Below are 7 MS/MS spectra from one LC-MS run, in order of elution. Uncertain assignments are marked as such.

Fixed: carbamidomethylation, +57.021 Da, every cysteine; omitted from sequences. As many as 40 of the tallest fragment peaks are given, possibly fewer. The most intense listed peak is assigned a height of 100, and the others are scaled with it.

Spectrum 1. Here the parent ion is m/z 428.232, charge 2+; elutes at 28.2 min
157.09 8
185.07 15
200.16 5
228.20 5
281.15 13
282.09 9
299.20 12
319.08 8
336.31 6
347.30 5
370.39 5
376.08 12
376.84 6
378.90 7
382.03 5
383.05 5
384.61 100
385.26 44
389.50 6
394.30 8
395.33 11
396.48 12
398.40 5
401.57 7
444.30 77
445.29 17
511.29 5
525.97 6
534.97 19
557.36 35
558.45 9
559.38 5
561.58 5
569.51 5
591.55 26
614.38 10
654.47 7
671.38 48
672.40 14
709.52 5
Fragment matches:
157.09 → a2
185.07 → b2
281.15 → b3-H2O
299.20 → b3
336.31 → y6 2+
347.30 → y3
384.61 → y7 2+
394.30 → b4-H2O
444.30 → y4
445.29 → y4 isotope
557.36 → y5
558.45 → y5 isotope
671.38 → y6
672.40 → y6 isotope
709.52 → b7
Sequences that fit:
1) SPNLPAEK (95%)
Chemical formula: C37H62N10O13
Matched intensity: 61%
Cleavages seen: 6 of 7

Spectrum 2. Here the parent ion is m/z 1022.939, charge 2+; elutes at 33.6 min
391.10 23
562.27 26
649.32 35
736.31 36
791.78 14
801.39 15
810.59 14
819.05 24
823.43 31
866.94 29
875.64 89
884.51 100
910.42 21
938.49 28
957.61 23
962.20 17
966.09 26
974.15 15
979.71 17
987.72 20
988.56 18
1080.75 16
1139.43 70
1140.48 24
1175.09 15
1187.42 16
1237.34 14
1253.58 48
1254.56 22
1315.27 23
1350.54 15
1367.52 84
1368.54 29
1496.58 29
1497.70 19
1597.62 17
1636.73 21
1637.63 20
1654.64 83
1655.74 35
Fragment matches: -
Sequences that fit: none found

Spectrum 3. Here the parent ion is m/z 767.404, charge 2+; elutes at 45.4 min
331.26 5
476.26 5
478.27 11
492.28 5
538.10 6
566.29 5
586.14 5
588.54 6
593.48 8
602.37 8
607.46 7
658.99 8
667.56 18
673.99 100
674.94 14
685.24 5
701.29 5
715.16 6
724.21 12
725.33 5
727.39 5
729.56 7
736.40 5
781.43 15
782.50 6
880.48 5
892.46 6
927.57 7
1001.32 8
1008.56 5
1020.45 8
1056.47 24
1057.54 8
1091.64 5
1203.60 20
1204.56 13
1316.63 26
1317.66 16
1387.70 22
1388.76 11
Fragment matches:
331.26 → y3
478.27 → y4
602.37 → b10 2+
607.46 → y5
667.56 → y11 2+
724.21 → y12 2+
736.40 → y6
781.43 → b7-NH3
782.50 → b7-NH3 isotope
892.46 → y7
927.57 → b8
1020.45 → y8
1056.47 → b9
1057.54 → b9 isotope
1091.64 → y9
1203.60 → b10
1204.56 → b10 isotope
1316.63 → b11
1317.66 → b11 isotope
1387.70 → b12
1388.76 → b12 isotope
Sequences that fit:
1) SLNQAQREEFLAK (99%)
Chemical formula: C66H108N20O22
Matched intensity: 55%
Cleavages seen: 11 of 12

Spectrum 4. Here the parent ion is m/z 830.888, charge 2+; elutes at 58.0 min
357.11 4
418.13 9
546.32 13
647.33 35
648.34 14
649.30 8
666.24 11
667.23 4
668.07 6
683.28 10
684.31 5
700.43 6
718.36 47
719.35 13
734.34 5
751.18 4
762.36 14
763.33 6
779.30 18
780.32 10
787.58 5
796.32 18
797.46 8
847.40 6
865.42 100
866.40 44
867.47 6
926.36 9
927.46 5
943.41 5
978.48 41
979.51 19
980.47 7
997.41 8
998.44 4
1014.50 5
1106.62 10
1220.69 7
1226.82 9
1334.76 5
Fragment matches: -
Sequences that fit: none found

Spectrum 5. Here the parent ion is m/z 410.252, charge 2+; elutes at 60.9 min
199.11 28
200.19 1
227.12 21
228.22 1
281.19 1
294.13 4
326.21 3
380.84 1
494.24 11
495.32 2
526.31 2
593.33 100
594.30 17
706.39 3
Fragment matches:
199.11 → a2
227.12 → b2
294.13 → y2
326.21 → b3
494.24 → y4
495.32 → y4 isotope
526.31 → b5
593.33 → y5
594.30 → y5 isotope
706.39 → y6
Sequences that fit:
1) LIVAEFK (90%)
Chemical formula: C40H66N8O10
Matched intensity: 97%
Cleavages seen: 4 of 6

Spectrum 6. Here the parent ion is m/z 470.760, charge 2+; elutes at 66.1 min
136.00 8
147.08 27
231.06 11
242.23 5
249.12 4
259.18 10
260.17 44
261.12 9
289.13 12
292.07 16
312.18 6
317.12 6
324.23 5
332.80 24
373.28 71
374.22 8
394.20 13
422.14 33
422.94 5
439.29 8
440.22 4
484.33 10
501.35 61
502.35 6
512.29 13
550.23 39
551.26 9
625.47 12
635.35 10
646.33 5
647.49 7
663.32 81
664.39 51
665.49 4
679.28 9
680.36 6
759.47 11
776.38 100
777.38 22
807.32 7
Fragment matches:
136.00 → Y immonium
147.08 → y1
242.23 → y2-H2O
249.12 → a2
259.18 → b2-H2O
260.17 → y2
332.80 → y5 2+
373.28 → y3
374.22 → y3 isotope
422.14 → b3-H2O
440.22 → b3
484.33 → y4-NH3
501.35 → y4
502.35 → y4 isotope
550.23 → b4-H2O
551.26 → b4-H2O isotope
646.33 → y5-H2O
647.49 → y5-NH3
663.32 → b5-H2O
664.39 → y5
665.49 → y5 isotope
776.38 → b6-H2O
Sequences that fit:
1) EFYQIIK (90%)
Chemical formula: C46H69N9O12
Matched intensity: 77%
Cleavages seen: 5 of 6

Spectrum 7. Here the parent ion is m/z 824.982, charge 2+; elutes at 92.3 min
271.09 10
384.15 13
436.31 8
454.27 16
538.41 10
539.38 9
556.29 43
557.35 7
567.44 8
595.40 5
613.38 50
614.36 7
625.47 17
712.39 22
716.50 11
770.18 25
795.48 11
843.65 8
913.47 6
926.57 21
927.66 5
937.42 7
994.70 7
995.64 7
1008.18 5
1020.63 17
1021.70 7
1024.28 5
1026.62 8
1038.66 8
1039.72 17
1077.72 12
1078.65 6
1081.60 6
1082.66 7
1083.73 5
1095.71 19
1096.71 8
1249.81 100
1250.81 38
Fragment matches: -
Sequences that fit: unknown

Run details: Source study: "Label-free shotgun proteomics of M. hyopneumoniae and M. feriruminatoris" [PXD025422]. Species listed for the study: Mesomycoplasma hyopneumoniae 232 and Mycoplasma feriruminatoris. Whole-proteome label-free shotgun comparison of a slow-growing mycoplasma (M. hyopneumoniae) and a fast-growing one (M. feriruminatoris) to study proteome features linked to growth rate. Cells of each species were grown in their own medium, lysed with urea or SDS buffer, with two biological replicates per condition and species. Recorded for this sample: strain: 232; material: cells; medium: Hayflick medium without glucose with 0.5% sodium pyruvate; time: 48 h growth. Digest: trypsin. Measured on LTQ Orbitrap Velos (CID). Fragments were measured at unit resolution, so match them within 0.5 m/z.